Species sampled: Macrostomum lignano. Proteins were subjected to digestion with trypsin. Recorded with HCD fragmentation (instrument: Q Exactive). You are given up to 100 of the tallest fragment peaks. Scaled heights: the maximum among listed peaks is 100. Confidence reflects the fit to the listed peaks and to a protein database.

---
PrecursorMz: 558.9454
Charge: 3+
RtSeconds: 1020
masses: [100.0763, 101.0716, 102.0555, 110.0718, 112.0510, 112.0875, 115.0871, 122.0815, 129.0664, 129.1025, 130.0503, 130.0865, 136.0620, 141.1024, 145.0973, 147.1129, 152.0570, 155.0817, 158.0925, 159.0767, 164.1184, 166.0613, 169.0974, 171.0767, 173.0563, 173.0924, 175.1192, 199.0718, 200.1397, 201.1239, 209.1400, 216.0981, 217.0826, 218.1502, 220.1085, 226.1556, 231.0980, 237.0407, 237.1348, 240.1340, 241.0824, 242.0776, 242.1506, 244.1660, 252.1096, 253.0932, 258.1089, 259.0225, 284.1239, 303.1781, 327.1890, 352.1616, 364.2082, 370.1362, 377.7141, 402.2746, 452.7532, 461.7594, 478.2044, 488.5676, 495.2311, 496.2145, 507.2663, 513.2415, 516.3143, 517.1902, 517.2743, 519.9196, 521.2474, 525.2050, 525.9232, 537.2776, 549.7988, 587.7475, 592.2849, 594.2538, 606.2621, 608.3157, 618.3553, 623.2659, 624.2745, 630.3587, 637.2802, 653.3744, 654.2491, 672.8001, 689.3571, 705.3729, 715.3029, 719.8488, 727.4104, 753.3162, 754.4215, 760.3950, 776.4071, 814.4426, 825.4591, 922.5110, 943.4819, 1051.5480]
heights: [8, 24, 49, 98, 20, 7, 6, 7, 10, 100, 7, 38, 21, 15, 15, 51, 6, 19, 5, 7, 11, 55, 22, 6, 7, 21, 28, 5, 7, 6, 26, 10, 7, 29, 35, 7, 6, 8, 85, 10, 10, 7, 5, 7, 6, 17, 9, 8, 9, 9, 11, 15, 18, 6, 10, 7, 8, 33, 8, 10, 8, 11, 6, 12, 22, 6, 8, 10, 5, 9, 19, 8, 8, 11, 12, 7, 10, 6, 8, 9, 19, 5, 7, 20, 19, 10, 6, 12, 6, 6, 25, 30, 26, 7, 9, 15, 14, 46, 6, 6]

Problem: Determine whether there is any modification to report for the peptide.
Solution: No, there is none to report.

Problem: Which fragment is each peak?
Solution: y1 at 147.1129; y2 at 218.1502; y4 at 402.2746; y5 at 516.3143; y6 at 653.3744; y6^2 at 327.1890; y7 at 754.4215; y7^2 at 377.7141; y8 at 825.4591; y9 at 922.5110; y9^2 at 461.7594; y10 at 1051.5480; y14^2 at 719.8488; y15^3 at 525.9232; b2 at 237.1348; b3 at 352.1616; b5 at 496.2145; b6 at 624.2745; b7 at 753.3162; b12^2 at 637.2802; b13^2 at 672.8001; y1-18 at 129.1025; y1-17 at 130.0865; y2-18 at 200.1397; y2-17 at 201.1239; y9-18^2 at 452.7532; y10-18^2 at 517.2743; b5-18 at 478.2044; b6-18 at 606.2621; a2 at 209.1400; internal PA-28 at 141.1024; internal AT-28 at 145.0973; internal AT-18 at 155.0817; internal PA at 169.0974; internal DG at 173.0563; internal AT at 173.0924; internal SQ at 216.0981; internal HN at 252.1096; internal HD at 253.0932; internal QE at 258.1089; internal PATHN at 521.2474; internal PATHNA at 592.2849; Q immonium at 101.0716; E immonium at 102.0555; H immonium at 110.0718

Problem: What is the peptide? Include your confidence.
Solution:
#1 VHDGSQEPATHNALAK 99%